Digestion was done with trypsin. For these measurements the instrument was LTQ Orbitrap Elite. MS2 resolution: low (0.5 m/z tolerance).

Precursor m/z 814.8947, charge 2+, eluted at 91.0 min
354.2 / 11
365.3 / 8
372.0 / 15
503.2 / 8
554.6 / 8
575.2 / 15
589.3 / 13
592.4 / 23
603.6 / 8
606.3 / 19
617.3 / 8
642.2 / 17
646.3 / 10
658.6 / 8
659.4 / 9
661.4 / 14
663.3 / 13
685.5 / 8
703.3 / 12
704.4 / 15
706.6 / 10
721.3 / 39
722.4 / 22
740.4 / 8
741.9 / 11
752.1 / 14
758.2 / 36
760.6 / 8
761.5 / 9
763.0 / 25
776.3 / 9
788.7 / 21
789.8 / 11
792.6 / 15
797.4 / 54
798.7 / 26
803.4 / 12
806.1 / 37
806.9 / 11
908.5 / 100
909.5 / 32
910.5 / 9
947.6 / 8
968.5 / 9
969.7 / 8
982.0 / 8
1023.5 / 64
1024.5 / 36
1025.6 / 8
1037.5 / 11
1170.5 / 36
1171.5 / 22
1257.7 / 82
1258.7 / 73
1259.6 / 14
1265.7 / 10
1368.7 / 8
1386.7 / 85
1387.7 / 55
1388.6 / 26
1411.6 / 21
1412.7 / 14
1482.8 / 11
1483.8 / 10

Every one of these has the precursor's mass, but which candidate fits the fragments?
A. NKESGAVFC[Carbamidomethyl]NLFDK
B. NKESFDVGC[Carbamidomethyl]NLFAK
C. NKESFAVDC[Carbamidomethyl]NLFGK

Chosen: B (NKESFDVGC[Carbamidomethyl]NLFAK).

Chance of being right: 0.99
Peak labels: [(354.2, "b3-H2O"), (365.3, "y3"), (503.2, "y9-H2O^2"), (589.3, "b5-NH3"), (592.4, "y5"), (606.3, "b5"), (703.3, "b6-H2O"), (704.4, "b6-NH3"), (721.3, "b6"), (722.4, "b6 iso1"), (741.9, "b13^2"), (758.2, "y13^2"), (803.4, "b7-NH3"), (806.1, "parent-H2O^2"), (908.5, "y8"), (909.5, "y8 iso1"), (1023.5, "y9"), (1024.5, "y9 iso1"), (1037.5, "b9"), (1170.5, "y10"), (1171.5, "y10 iso1"), (1257.7, "y11"), (1258.7, "y11 iso1"), (1368.7, "y12-H2O"), (1386.7, "y12"), (1387.7, "y12 iso1"), (1411.6, "b12"), (1412.7, "b12 iso1"), (1482.8, "b13"), (1483.8, "b13 iso1")]